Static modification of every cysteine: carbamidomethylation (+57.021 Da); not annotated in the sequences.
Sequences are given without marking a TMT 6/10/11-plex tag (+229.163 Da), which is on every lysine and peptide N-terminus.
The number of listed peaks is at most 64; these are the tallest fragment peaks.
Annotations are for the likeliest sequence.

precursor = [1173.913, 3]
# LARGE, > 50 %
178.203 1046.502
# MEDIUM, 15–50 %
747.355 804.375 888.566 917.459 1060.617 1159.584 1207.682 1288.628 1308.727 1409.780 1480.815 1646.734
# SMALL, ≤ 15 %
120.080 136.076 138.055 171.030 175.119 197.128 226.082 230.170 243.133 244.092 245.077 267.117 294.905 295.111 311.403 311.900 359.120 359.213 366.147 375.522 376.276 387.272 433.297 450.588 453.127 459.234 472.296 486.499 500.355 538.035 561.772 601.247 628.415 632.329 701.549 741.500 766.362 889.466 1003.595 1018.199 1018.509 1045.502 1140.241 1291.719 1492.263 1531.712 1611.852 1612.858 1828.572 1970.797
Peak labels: 120.080 [F immonium]; 136.076 [Y immonium]; 175.119 [y1]; 226.082 [internal EN-H2O]; 230.170 [intact tag]; 243.133 [internal LE]; 244.092 [internal EN]; 245.077 [internal ED]; 267.117 [internal YM-CO]; 295.111 [internal YM]; 359.120 [internal NED]; 359.213 [b1]; 366.147 [internal YMA]; 387.272 [y3]; 472.296 [b2]; 500.355 [y4]; 628.415 [y5]; 632.329 [b3]; 741.500 [y6]; 747.355 [b4]; 804.375 [b5]; 888.566 [y7]; 889.466 [a6]; 917.459 [b6]; 1003.595 [y8]; 1018.509 [a7]; 1046.502 [b7]; 1060.617 [y9]; 1159.584 [b8]; 1207.682 [y10]; 1288.628 [b9]; 1308.727 [y11]; 1409.780 [y12]; 1480.815 [y13]; 1531.712 [b11]; 1611.852 [y14]; 1612.858 [y14 13C]; 1646.734 [b12]
Peptide call: ELCDGLELENEDVYMATTFGDFIQLLVR - 99%
Modified residues: only the fixed ones | Monoisotopic mass: 3518.7152 Da | Intensity explained: 71% | Observed mass: 3518.717 Da | Residues the ladder does not order: N10-E11, V13-Y14, L26-V27

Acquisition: Sample species: Mus musculus. Conditions of this sample: run type: fraction series; material: liver; genotype: Hlcs floxed; time: 24 h fasted; tmt mix: eGFP-injected control and iCre-injected Hlcs liver knockout; fraction: 7. The proteins were cleaved with trypsin. Fragment spectra were generated by HCD and measured on Orbitrap Fusion Lumos.